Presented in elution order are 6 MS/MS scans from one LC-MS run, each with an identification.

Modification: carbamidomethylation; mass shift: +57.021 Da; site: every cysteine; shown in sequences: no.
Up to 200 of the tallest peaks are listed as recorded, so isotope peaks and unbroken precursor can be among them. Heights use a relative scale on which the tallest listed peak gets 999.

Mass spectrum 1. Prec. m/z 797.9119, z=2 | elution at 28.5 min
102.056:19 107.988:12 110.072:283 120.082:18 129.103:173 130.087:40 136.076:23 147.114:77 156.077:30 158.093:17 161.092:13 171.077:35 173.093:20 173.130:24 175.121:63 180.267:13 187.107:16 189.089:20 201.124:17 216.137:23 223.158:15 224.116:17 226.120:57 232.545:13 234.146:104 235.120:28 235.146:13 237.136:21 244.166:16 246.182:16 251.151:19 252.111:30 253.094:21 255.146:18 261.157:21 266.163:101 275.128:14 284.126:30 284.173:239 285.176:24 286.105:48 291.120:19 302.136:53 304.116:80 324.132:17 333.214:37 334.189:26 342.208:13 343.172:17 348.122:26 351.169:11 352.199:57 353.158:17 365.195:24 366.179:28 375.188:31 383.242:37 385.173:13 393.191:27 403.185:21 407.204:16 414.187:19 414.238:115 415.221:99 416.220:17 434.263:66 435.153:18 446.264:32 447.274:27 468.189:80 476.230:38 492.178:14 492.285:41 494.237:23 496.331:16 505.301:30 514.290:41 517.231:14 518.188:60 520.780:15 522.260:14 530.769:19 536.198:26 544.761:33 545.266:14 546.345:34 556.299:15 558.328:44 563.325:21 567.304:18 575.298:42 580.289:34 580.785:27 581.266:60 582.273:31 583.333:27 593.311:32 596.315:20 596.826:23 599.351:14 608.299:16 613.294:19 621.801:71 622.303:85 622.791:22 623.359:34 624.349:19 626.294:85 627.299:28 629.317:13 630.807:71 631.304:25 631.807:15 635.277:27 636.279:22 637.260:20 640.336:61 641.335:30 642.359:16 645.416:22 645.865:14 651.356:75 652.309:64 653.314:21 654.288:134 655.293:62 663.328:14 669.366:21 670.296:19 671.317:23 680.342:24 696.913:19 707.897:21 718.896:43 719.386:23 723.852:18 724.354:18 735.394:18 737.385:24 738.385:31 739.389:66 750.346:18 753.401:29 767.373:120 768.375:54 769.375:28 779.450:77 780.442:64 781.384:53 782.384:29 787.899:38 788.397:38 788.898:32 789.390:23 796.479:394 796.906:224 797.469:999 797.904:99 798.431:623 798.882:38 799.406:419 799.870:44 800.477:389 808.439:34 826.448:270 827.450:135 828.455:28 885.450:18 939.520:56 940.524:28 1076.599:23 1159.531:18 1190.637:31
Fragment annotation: y1 +K = 147.114; y2 +S = 234.146; y3 +V = 333.214; y4 +T = 434.263; y5 +A = 505.301; y6 +H = 642.359; y7^2+ +S = 365.195; y8 +P = 826.448; y9 +I = 939.520; y10 +H = 1076.599; y11 +N = 1190.637; y14^2+ +TDV = 753.401; b2 +ST = 189.089; b3 +D = 304.116; b4 +V = 403.185; b5 +N = 517.231; b6 +H = 654.288; b7 +I = 767.373; b9^2+ +PS = 476.230; b10^2+ +H = 544.761; b11^2+ +A = 580.289; b12^2+ +T = 630.807; b13^2+ +V = 680.342; b14^2+ +S = 723.852; y1-H2O = 129.103; y1-NH3 = 130.087; y2-H2O = 216.137; y6-H2O = 624.349; y8-H2O = 808.439; b2-H2O = 171.077; b3-H2O = 286.105; b4-H2O = 385.173; b6-NH3 = 637.260; b7-NH3 = 750.346; b7-H2O^2+ = 375.188; b12-H2O^2+ = 621.801; a2 = 161.092; a6 = 626.294; precursor-H2O^2+ = 787.899; precursor^2+ = 796.906; internal PSHA = 393.191; internal PSHAT = 494.237; internal PSHATV = 593.311; Imm-H = 110.072; b10^2+ isotope = 545.266; b12-H2O^2+ isotope = 622.303; a6 isotope = 627.299; b12^2+ isotope = 631.304; b12^2+ 2nd isotope = 631.807; b6 isotope = 655.293; b14^2+ isotope = 724.354; b7 isotope = 768.375; b7 2nd isotope = 769.375; precursor-H2O^2+ isotope = 788.397; precursor-H2O^2+ 2nd isotope = 788.898; y8 isotope = 827.450; y8 2nd isotope = 828.455; y9 isotope = 940.524
Peptide: STDVNHIPSHATVSK selected as M+2
Probability: 99%
Not ruled out: none found
Molecular formula: C67H109N21O24
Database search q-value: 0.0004
Protein's organism: Candida albicans

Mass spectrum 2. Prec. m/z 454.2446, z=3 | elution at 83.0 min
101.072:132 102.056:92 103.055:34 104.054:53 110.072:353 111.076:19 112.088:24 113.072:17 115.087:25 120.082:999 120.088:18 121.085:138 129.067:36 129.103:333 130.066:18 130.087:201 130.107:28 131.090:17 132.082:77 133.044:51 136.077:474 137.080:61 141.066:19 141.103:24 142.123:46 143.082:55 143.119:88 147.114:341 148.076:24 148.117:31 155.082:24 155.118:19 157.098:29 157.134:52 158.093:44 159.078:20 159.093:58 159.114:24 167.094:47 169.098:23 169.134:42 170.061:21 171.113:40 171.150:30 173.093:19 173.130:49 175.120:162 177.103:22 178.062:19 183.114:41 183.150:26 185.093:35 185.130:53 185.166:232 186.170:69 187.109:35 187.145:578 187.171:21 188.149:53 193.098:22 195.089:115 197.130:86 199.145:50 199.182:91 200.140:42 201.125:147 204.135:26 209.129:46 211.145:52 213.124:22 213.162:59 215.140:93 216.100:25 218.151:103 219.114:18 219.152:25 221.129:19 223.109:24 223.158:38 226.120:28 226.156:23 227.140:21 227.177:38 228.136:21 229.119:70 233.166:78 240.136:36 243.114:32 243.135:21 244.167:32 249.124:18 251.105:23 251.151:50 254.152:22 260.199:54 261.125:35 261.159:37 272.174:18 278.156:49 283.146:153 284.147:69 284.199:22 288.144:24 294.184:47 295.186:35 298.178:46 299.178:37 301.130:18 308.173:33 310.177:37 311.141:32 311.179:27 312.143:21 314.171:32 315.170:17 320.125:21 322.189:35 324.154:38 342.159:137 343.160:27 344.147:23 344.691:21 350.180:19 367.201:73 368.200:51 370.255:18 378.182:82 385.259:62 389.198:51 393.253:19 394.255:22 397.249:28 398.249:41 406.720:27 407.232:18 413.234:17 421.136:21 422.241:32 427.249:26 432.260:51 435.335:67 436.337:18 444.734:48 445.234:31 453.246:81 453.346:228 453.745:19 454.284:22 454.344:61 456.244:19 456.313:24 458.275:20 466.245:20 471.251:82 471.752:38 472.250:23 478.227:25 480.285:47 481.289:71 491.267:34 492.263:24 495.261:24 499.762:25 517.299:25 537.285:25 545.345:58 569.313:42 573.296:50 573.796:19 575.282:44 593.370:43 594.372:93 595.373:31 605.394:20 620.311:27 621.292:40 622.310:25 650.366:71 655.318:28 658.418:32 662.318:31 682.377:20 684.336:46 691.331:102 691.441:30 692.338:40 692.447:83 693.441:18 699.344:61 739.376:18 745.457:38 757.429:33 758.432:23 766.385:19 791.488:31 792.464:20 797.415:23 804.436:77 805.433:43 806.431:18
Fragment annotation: y1 +K = 147.114; y2 +A = 218.151; y3 +C = 378.182; y4 +I = 491.267; y5 +E = 620.311; y7 +LA = 804.436; y8^2+ +H = 471.251; y9^2+ +G = 499.762; y10^2+ +F = 573.296; b2 +TL = 215.140; y1-H2O = 129.103; y1-NH3 = 130.087; y2-H2O = 200.140; y2-NH3 = 201.125; b2-H2O = 197.130; a2 = 187.145; internal GHL = 308.173; internal LAE = 314.171; internal HLA = 322.189; internal FGH = 342.159; Imm-E = 102.056; Imm-H = 110.072; Imm-F = 120.082; Imm-C(cam) = 133.044; Imm-H isotope = 111.076; Imm-F isotope = 121.085; y1-H2O isotope = 130.107; y1-NH3 isotope = 131.090; y1 isotope = 148.117; a2 isotope = 188.149; internal FGH isotope = 343.160; y8^2+ isotope = 471.752; y8^2+ 2nd isotope = 472.250; y10^2+ isotope = 573.796; y7 isotope = 805.433; y7 2nd isotope = 806.431
Peptide: TLFGHLAEICAK selected as M+1
Probability: 99%
Not ruled out: none found
Molecular formula: C61H98N16O17S
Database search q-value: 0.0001
Protein's organism: Candida albicans

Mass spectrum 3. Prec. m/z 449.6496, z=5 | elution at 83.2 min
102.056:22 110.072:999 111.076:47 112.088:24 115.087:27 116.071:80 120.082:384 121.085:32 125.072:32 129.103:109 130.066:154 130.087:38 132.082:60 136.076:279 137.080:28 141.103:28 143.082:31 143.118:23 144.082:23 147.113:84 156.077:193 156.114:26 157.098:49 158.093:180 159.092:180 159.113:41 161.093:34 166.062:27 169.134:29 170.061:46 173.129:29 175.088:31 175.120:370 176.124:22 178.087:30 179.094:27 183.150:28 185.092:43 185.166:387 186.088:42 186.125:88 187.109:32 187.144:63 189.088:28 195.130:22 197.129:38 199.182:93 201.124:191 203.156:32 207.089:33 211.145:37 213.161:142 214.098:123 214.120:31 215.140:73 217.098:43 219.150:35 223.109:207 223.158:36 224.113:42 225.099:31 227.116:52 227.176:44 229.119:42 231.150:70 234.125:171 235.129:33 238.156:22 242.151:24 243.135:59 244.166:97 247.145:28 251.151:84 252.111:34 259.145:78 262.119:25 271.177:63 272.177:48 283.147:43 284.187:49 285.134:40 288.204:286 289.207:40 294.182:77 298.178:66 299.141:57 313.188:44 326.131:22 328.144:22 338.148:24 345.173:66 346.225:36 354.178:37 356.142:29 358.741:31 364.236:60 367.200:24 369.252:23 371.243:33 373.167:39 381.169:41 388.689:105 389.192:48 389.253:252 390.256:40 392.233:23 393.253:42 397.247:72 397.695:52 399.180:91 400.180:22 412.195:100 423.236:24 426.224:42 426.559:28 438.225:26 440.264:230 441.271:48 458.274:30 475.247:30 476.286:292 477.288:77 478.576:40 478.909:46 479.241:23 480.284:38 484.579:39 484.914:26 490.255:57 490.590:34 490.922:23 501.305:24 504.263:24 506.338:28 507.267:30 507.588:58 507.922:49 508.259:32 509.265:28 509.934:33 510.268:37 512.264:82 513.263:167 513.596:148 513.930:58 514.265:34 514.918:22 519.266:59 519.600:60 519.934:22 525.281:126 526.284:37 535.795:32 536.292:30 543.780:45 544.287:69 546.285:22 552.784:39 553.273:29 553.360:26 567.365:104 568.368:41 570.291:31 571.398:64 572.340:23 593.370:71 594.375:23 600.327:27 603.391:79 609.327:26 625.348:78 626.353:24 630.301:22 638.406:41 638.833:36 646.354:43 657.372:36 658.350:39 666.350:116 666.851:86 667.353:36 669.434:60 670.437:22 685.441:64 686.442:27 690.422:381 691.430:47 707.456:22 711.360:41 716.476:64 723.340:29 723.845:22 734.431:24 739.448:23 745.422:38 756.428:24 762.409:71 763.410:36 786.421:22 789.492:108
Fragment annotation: y1 +R = 175.120; y2 +L = 288.204; y3 +T = 389.253; y3^2+ = 195.130; y4 +S = 476.286; b2 +NF = 262.119; b3 +H = 399.180; b4 +L = 512.264; b5 +I = 625.348; b6 +H = 762.409; b10^2+ = 552.784; b11^2+ +I = 609.327; b12^2+ +N = 666.350; b13^3+ +H = 490.255; b14^3+ +S = 519.266; y1-NH3 = 158.093; y2-NH3 = 271.177; y3-H2O = 371.243; y3-H2O^2+ = 186.125; y4-H2O = 458.274; y5-NH3 = 572.340; b3-H2O = 381.169; b10-H2O^2+ = 543.780; b11-H2O^2+ = 600.327; a2 = 234.125; internal HLI = 364.236; internal PSASIN = 570.291; Imm-H = 110.072; Imm-R-NH3 = 112.088; Imm-F = 120.082; Imm-H isotope = 111.076; Imm-F isotope = 121.085; y1 isotope = 176.124; a2 isotope = 235.129; y2 isotope = 289.207; y3 isotope = 390.256; b3 isotope = 400.180; y4 isotope = 477.288; b13^3+ isotope = 490.590; b13^3+ 2nd isotope = 490.922; b4 isotope = 513.263; b4 2nd isotope = 514.265; b14^3+ isotope = 519.600; b14^3+ 2nd isotope = 519.934; b5 isotope = 626.353; b12^2+ isotope = 666.851; b12^2+ 2nd isotope = 667.353; b6 isotope = 763.410
Peptide: NFHLIHPSASINHSVLSTLR selected as M+1
Probability: 99%
Not ruled out: none found
Molecular formula: C100H159N31O28
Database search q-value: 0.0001
Protein's organism: Candida albicans

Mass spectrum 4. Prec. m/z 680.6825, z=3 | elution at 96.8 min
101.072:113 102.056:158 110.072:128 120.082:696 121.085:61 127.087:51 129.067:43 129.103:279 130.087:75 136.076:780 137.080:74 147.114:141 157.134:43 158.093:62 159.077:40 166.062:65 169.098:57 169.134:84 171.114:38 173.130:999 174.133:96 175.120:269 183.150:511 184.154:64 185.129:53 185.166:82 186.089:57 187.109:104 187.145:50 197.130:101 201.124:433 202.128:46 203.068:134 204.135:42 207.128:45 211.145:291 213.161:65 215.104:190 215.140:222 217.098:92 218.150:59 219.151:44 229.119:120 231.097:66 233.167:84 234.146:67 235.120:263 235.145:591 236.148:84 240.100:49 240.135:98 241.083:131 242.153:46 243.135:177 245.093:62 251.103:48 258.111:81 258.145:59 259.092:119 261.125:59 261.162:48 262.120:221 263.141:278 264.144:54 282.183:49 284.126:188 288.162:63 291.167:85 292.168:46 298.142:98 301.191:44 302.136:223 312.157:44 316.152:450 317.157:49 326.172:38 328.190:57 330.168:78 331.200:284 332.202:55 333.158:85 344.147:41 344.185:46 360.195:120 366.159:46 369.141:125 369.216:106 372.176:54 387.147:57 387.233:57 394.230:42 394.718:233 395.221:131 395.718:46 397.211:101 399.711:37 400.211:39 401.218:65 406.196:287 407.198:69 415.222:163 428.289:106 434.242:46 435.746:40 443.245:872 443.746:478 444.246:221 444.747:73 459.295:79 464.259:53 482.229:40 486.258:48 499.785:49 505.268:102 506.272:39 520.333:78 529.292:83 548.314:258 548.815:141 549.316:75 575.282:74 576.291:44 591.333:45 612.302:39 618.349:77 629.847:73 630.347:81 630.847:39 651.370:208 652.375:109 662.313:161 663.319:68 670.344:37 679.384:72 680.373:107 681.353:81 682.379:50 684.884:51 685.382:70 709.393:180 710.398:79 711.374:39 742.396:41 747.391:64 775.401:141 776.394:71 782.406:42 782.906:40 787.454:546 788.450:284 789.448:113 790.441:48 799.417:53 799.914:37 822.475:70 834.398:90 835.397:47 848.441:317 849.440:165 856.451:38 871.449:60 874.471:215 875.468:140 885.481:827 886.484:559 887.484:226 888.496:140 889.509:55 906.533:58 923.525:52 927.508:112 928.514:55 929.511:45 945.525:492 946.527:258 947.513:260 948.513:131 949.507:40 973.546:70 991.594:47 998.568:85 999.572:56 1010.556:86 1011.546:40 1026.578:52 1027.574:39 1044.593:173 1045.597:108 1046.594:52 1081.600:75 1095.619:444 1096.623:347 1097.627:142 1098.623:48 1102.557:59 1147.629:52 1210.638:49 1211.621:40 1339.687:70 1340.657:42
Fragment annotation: y1 +K = 147.114; y2 +S = 234.146; y3 +P = 331.200; y4 +K = 459.295; y6 +SY = 709.393; y7 +I = 822.475; y8 +T = 923.525; y9 +S = 1010.556; y10 +A = 1081.600; y11 +E = 1210.638; y12 +E = 1339.687; y12^2+ = 670.344; b2 +SL = 201.124; b3 +E = 330.168; y1-H2O = 129.103; y1-NH3 = 130.087; y14-NH3^2+ = 782.406; b3-H2O = 312.157; a2 = 173.130; Imm-Q = 101.072; Imm-E = 102.056; Imm-Y = 136.076; Imm-Y isotope = 137.080; a2 isotope = 174.133; b2 isotope = 202.128; y3 isotope = 332.202; y6 isotope = 710.398; y14-NH3^2+ isotope = 782.906
Peptide: SLEEQLEEASTISYKPSK selected as M+1
Probability: 99%
Not ruled out: none found
Molecular formula: C88H143N21O34
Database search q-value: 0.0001
Protein's organism: Candida albicans

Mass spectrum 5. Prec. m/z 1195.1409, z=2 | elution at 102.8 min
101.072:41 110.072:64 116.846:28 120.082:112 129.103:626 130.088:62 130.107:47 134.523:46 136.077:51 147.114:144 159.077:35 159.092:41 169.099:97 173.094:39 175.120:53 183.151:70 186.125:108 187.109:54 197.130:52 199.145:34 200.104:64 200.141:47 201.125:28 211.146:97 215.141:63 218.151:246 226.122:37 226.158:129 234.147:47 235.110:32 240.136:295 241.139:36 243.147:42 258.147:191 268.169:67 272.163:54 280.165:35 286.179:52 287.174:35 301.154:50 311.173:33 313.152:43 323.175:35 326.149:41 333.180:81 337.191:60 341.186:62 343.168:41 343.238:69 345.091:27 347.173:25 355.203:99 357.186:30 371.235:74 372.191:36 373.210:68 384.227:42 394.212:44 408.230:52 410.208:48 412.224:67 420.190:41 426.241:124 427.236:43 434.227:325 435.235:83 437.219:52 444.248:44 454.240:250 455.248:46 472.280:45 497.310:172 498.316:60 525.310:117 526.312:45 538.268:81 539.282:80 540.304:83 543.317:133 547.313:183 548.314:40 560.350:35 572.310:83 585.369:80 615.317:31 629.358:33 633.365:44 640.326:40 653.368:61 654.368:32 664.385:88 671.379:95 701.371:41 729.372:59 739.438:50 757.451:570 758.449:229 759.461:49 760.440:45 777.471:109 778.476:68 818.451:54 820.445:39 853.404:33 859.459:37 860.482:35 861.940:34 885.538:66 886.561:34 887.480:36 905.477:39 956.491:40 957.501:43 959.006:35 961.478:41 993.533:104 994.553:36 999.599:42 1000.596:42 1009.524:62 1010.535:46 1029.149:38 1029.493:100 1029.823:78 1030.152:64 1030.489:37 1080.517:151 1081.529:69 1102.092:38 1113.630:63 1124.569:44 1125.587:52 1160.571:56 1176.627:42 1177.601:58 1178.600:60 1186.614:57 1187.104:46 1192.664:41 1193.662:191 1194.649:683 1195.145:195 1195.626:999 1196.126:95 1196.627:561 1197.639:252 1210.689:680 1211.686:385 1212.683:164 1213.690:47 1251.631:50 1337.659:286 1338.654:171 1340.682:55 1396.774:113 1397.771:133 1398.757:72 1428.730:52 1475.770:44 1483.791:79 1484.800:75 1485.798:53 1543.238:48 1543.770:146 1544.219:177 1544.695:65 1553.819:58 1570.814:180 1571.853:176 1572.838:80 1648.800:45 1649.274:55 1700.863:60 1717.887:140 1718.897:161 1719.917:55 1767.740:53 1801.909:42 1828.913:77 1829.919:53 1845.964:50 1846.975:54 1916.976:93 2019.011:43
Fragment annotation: y1 +K = 147.114; y2 +A = 218.151; y3 +D = 333.180; y4 +T = 434.227; y5 +I = 547.313; y7 +PI = 757.451; y8 +K = 885.538; y9 +N = 999.599; y10 +N = 1113.630; y11 +P = 1210.689; y12 +W = 1396.774; y13 +S = 1483.791; y14 +S = 1570.814; y15 +F = 1717.887; y15^2+ = 859.459; y16 +Q = 1845.964; y17 +A = 1916.976; y17^2+ = 959.006; y18^2+ +T = 1009.524; b2 +VS = 187.109; b3 +A = 258.147; b4 +L = 371.235; b5 +T = 472.280; b6 +A = 543.317; b7 +Q = 671.379; b8 +F = 818.451; b9 +S = 905.477; b11 +SW = 1178.600; y1-H2O = 129.103; y1-NH3 = 130.088; y2-H2O = 200.141; y2-NH3 = 201.125; y7-H2O = 739.438; y11-H2O = 1192.664; y14-NH3 = 1553.819; y15-NH3 = 1700.863; y16-NH3 = 1828.913; b2-H2O = 169.099; b3-H2O = 240.136; b6-H2O = 525.310; b7-H2O = 653.368; b9-H2O = 887.480; b11-H2O = 1160.571; a4 = 343.238; internal SA = 159.077; internal TA = 173.094; internal PI-CO = 183.151; internal LT-H2O = 197.130; internal AQ = 200.104; internal PI = 211.146; internal LT = 215.141; internal KP = 226.158; internal FS = 235.110; internal NK = 243.147; internal ALT-H2O = 268.169; internal SAL = 272.163; internal ALT = 286.179; internal TAQ = 301.154; internal PNN = 326.149; internal AQF = 347.173; internal SALT = 373.210; internal PIITD = 540.304; internal PNNKPI = 664.385; Imm-Q = 101.072; Imm-F = 120.082; Imm-W = 159.092; y1-H2O isotope = 130.107; b3-H2O isotope = 241.139; b6-H2O isotope = 526.312; y5 isotope = 548.314; b7-H2O isotope = 654.368; y7 isotope = 758.449; y9 isotope = 1000.596; y11-H2O isotope = 1193.662; y11 isotope = 1211.686; y11 2nd isotope = 1212.683; y11 3rd isotope = 1213.690; y12 isotope = 1397.771; y13 isotope = 1484.800; y13 2nd isotope = 1485.798; y15 isotope = 1718.897; y16-NH3 isotope = 1829.919; y16 isotope = 1846.975
Peptide: VSALTAQFSSWPNNKPIITDAK selected as M+1
Probability: 99%
Not ruled out: none found
Molecular formula: C108H170N28O33
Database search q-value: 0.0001
Protein's organism: Candida albicans

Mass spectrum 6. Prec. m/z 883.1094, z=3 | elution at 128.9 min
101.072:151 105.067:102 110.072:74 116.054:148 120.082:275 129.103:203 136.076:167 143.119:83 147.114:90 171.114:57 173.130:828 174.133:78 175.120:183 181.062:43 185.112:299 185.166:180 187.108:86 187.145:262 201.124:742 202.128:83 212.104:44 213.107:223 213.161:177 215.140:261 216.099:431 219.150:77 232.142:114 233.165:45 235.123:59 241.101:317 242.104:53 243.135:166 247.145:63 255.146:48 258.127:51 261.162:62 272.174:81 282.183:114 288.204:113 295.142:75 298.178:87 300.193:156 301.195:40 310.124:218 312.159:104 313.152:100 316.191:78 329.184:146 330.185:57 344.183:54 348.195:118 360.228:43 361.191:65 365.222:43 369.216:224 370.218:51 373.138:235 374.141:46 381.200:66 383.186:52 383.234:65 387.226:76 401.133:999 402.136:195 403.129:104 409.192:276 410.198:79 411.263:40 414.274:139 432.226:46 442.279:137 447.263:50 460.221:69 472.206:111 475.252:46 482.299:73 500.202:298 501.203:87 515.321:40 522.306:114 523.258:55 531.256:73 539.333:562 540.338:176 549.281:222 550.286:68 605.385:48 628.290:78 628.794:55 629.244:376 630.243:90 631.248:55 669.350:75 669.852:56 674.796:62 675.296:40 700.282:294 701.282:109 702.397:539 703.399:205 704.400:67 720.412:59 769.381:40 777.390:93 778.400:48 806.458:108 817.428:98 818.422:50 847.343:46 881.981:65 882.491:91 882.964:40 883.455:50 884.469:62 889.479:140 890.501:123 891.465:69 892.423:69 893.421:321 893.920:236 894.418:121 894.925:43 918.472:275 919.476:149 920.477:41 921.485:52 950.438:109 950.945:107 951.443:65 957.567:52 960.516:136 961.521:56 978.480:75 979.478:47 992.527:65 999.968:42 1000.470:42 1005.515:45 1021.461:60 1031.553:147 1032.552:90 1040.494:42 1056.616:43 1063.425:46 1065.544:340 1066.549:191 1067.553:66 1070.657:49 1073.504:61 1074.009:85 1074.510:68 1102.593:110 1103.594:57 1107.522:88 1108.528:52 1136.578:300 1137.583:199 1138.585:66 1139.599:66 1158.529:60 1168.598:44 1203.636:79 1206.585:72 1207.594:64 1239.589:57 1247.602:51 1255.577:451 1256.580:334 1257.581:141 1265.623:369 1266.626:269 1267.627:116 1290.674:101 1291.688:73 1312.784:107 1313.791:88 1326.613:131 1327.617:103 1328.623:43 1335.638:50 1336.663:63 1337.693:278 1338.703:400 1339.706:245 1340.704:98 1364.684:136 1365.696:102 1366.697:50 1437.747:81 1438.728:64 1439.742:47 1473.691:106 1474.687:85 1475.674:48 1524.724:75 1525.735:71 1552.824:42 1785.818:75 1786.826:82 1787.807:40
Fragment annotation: y1 +R = 175.120; y2 +P = 272.174; y4 +NY = 549.281; y6 +LD = 777.390; y7 +D = 892.423; y8 +E = 1021.461; y9 +H = 1158.529; y10 +P = 1255.577; y10^2+ = 628.290; y11 +A = 1326.613; y12 +F = 1473.691; y15 +PSQ = 1785.818; y15^2+ = 893.421; y16^2+ +N = 950.438; y17^2+ +V = 999.968; y18^2+ +F = 1073.504; b2 +TV = 201.124; b3 +V = 300.193; b4 +S = 387.226; y2-NH3 = 255.146; b3-H2O = 282.183; b4-H2O = 369.216; b5-H2O = 482.299; a2 = 173.130; internal PSQ-H2O = 295.142; internal PSQ = 313.152; internal SIF-H2O = 330.185; internal SIF = 348.195; internal IFV = 360.228; internal FVN = 361.191; internal VSIF = 447.263; internal PSQF = 460.221; internal PSQFA = 531.256; Imm-Q = 101.072; Imm-H = 110.072; Imm-F = 120.082; Imm-Y = 136.076; a2 isotope = 174.133; b2 isotope = 202.128; b3 isotope = 301.195; b4-H2O isotope = 370.218; y4 isotope = 550.286; y10^2+ isotope = 628.794; y6 isotope = 778.400; y15^2+ isotope = 893.920; y15^2+ 2nd isotope = 894.418; y15^2+ 3rd isotope = 894.925; y16^2+ isotope = 950.945; y16^2+ 2nd isotope = 951.443; y17^2+ isotope = 1000.470; y18^2+ isotope = 1074.009; y18^2+ 2nd isotope = 1074.510; y10 isotope = 1256.580; y10 2nd isotope = 1257.581; y11 isotope = 1327.617; y11 2nd isotope = 1328.623; y12 isotope = 1474.687; y15 isotope = 1786.826
Peptide: TVVSIFVNPSQFAPHEDLDNYPR selected as M+2
Probability: 99%
Not ruled out: none found
Molecular formula: C120H177N31O37
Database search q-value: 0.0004
Protein's organism: Candida albicans

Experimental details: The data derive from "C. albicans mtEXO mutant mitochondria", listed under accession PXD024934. Organism of origin: Candida albicans. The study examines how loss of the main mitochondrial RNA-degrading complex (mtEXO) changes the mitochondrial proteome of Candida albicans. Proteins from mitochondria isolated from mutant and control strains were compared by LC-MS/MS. Recorded for this sample: material: isolated mitochondria; extract: FASP trypsin digest. Enzymatic digestion was performed using trypsin. The peptide ions were fragmented by HCD; the mass spectrometer was LTQ Orbitrap Elite.